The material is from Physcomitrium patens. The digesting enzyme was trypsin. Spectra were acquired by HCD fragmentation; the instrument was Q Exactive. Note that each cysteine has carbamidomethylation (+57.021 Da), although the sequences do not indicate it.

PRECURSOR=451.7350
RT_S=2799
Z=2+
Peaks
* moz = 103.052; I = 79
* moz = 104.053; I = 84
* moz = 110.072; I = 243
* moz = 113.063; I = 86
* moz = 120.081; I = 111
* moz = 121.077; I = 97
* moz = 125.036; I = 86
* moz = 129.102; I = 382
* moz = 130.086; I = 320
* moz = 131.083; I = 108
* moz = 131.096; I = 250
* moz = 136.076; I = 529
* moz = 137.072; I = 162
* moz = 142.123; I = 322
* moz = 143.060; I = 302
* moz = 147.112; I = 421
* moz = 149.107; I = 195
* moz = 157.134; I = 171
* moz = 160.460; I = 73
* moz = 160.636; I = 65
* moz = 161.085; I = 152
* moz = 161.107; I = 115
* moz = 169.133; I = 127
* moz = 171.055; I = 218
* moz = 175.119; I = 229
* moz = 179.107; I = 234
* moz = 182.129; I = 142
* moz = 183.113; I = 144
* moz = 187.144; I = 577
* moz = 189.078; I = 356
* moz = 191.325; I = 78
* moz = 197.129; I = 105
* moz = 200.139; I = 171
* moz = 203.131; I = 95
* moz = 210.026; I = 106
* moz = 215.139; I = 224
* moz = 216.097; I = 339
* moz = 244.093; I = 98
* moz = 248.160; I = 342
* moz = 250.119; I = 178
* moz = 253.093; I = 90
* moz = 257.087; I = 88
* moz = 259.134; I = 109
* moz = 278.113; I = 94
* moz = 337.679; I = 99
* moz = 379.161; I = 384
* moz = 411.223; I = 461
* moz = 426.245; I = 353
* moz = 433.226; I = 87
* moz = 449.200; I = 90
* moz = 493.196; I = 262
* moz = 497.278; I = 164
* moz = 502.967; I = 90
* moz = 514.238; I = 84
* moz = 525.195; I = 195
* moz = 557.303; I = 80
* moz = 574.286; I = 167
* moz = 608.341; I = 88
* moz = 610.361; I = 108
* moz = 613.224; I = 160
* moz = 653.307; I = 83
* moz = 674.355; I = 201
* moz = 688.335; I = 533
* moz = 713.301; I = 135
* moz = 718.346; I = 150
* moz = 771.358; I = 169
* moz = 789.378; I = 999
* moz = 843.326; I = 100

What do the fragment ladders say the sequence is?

Precursor neutral mass is 901.455 Da (m/z 451.7350, charge state 2+).

y series, C-terminal residue first, counted from water plus a proton (19.018):
y1 147.112: +128.094 = K
y2 248.160: +101.048 = T
y3 411.223: +163.063 = Y
y4 574.286: +163.063 = Y
y5 688.335: +114.049 = N
y6 789.378: +101.043 = T
Remaining mass between the last y ion and MH+: 113.08 = L/I

The peptide in the match is ITNYYTK, at 901.455 Da by calculation. These steps cannot tell L from I.

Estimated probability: 99%
Peak labels: 147.11 [y1] | 248.16 [y2] | 411.22 [y3] | 574.29 [y4] | 688.34 [y5] | 789.38 [y6] | 215.14 [b2] | 129.10 [y1-H2O] | 130.09 [y1-NH3] | 197.13 [b2-H2O] | 187.14 [a2] | 379.16 [int(TNY)] | 136.08 [Y immonium]